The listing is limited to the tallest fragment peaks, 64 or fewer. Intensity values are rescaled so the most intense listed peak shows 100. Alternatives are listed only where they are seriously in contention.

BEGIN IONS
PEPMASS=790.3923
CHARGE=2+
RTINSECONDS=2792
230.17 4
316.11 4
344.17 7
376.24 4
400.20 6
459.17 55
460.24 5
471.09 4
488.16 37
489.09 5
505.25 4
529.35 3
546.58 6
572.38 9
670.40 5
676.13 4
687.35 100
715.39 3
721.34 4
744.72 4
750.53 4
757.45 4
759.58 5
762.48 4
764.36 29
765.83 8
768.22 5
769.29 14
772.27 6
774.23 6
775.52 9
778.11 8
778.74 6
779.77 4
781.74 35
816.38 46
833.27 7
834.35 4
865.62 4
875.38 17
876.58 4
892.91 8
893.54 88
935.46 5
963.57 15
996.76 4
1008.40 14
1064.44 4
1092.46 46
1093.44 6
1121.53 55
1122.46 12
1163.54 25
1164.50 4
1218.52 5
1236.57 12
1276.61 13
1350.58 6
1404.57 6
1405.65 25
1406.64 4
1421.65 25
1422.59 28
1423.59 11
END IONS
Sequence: [TMT6plex]-NDLDEFEALER
Estimated confidence: 99%
Runners-up: none in contention
Calculated mass: 1578.7729 Da
Share of listed intensity explained: 75%
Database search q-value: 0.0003
From protein: Centromere-associated protein E (CENPE, Q02224)
Residues the ladder does not order: none
What each peak is: 488.16 = y(4), 764.36 = y(6), 893.54 = y(7), 1008.40 = y(8), 1121.53 = y(9), 1236.57 = y(10), 344.17 = b(1), 459.17 = b(2), 572.38 = b(3), 687.35 = b(4), 816.38 = b(5), 963.57 = b(6), 1092.46 = b(7), 1163.54 = b(8), 1276.61 = b(9), 1405.65 = b(10), 400.20 = y(3)-17, 875.38 = y(7)-18, 1218.52 = y(10)-18, 670.40 = b(4)-17, 316.11 = a(1), 935.46 = a(6), 781.74 = precursor-18(2+), 460.24 = b(2) isotope, 489.09 = y(4) isotope, 1093.44 = b(7) isotope, 1122.46 = y(9) isotope, 1164.50 = b(8) isotope, 1406.64 = b(10) isotope

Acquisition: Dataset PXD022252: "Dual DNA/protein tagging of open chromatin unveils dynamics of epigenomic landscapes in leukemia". Species of origin: Homo sapiens. The sample: material: nuclear lysate; extract: streptavidin enrichment of biotin-tagged chromatin proteins. The peptides result from digestion with trypsin. Fragmentation: CID; instrument: LTQ Orbitrap. MS2 resolution: low (0.5 m/z tolerance).